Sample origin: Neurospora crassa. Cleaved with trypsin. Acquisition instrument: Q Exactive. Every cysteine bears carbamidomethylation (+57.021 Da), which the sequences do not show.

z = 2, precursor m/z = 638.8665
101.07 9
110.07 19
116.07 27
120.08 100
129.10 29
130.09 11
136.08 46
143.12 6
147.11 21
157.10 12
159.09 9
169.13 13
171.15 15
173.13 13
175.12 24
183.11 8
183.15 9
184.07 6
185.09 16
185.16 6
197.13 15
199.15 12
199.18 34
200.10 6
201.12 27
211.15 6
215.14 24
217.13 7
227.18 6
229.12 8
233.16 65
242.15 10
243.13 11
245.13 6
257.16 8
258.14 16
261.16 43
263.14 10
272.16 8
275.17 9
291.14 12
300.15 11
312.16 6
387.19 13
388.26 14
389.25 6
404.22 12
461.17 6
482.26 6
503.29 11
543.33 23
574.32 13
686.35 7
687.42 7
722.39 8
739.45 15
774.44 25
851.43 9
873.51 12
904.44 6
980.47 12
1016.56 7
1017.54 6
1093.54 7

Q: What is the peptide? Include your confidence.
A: IFE(+14.02)VSLADLQK
Probability correct: 0.90

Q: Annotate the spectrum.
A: immonium Q at 101.07, immonium F at 120.08, y1-H2O at 129.10, y1-NH3 at 130.09, y1 at 147.11, a2 at 233.16, y2-H2O at 257.16, y2-NH3 at 258.14, b2 at 261.16, int. SLA at 272.16, y2 at 275.17, int. LAD at 300.15, int. SLAD at 387.19, y3 at 388.26, b3 at 404.22, b4 at 503.29, y5 at 574.32, y6 at 687.42, b7 at 774.44, y8 at 873.51, y9 at 1016.56